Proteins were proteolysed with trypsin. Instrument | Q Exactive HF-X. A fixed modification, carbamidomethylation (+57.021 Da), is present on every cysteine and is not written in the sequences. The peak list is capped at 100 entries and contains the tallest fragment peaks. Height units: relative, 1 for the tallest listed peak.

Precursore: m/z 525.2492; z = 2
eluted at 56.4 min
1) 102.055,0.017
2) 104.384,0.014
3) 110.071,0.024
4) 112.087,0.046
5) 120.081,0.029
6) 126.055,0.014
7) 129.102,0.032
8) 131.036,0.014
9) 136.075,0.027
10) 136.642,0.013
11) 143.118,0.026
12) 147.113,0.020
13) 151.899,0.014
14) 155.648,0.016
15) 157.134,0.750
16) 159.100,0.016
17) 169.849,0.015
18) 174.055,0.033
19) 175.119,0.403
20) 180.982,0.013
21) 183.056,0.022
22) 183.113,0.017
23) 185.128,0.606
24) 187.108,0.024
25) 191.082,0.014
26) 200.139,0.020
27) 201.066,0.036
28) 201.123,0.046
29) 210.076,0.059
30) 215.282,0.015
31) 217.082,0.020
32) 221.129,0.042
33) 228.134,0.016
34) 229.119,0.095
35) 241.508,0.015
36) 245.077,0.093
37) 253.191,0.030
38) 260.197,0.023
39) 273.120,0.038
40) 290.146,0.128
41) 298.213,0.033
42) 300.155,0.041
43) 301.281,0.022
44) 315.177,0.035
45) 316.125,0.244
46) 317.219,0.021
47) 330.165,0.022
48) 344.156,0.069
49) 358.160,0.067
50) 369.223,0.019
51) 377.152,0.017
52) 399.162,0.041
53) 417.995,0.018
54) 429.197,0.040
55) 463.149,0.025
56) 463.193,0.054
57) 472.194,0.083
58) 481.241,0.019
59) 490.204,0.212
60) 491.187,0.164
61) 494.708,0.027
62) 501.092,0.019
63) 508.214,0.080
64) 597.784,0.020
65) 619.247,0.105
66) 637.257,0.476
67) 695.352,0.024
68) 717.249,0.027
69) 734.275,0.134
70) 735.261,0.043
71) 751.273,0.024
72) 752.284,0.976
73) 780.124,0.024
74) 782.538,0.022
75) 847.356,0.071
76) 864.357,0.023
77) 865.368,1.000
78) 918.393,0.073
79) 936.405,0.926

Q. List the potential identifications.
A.
#1 IAIDEW[Dioxidation]DR	highly likely

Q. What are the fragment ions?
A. {"175.119": "y1 +R", "290.146": "y2 +D", "508.214": "y3 +W[Dioxidation]", "637.257": "y4 +E", "752.284": "y5 +D", "865.368": "y6 +I", "936.405": "y7 +A", "185.128": "b2 +IA", "298.213": "b3 +I", "273.120": "y2-17", "490.204": "y3-18", "491.187": "y3-17", "619.247": "y4-18", "734.275": "y5-18", "735.261": "y5-17", "847.356": "y6-18", "918.393": "y7-18", "157.134": "a2", "201.123": "int ID-28", "217.082": "int DE-28", "229.119": "int ID", "245.077": "int DE", "300.155": "int AID", "358.160": "int IDE", "429.197": "int AIDE", "463.149": "int DEW[Dioxidation]", "102.055": "imm. E", "112.087": "imm. R-17"}

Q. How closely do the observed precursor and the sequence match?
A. The deviation from the calculated m/z of 525.2485 is +1.2 ppm.